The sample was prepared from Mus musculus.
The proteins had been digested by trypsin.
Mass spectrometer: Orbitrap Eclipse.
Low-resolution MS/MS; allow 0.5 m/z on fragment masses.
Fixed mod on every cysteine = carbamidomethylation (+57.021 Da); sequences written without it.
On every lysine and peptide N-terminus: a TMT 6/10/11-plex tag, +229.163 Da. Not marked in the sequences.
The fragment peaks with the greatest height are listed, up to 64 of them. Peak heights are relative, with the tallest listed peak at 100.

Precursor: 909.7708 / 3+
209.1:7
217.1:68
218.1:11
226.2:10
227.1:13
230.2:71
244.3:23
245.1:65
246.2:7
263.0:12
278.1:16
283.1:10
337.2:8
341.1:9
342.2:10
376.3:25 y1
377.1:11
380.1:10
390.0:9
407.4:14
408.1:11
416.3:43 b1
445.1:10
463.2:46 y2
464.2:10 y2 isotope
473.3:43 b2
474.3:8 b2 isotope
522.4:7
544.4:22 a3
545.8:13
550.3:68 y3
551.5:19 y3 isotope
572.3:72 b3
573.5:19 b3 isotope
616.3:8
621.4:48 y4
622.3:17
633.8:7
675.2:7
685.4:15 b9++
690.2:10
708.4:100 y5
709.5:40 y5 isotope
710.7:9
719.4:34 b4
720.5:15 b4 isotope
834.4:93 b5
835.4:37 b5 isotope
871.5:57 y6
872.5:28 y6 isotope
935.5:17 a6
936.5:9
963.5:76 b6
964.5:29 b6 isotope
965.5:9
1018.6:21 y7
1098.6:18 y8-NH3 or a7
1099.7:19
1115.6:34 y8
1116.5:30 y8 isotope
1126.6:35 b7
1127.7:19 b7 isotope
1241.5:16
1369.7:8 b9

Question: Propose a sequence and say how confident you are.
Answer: WGVFDEYNEDQPFYSASSK, probability 99%